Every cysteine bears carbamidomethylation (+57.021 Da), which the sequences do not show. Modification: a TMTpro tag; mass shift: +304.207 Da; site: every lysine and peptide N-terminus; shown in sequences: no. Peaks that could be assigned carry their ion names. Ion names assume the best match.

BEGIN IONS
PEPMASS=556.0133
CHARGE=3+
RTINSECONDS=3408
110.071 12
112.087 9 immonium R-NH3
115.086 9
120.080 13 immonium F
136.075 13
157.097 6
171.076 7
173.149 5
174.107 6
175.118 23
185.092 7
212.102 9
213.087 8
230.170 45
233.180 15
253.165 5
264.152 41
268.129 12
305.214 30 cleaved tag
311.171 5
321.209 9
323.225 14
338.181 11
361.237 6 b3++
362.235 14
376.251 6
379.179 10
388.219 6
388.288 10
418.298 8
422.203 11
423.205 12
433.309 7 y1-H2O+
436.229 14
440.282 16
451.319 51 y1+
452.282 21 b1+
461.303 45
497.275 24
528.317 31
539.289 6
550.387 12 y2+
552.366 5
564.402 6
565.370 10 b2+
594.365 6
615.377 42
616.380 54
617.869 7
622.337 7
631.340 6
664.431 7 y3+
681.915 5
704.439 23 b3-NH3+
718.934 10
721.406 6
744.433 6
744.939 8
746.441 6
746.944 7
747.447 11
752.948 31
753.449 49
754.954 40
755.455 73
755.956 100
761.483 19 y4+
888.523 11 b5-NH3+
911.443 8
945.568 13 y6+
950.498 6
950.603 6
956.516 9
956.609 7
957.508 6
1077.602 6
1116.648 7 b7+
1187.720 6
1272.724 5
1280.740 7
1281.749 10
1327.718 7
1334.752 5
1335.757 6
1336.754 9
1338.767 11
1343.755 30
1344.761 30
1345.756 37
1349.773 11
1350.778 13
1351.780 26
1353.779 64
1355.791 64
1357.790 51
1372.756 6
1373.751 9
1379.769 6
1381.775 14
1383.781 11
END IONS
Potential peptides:
* FLRPSPNVK | 90%
Monoisotopic mass: 1665.0223 Da | Error: -2.5 ppm | Explained intensity: 14% | Backbone bonds with an ion: 7 of 8 | Observed mass: 1665.018 Da

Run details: The sample derives from Homo sapiens. The peptides come from proteins digested with trypsin. These are HCD spectra acquired on Orbitrap Exploris 480.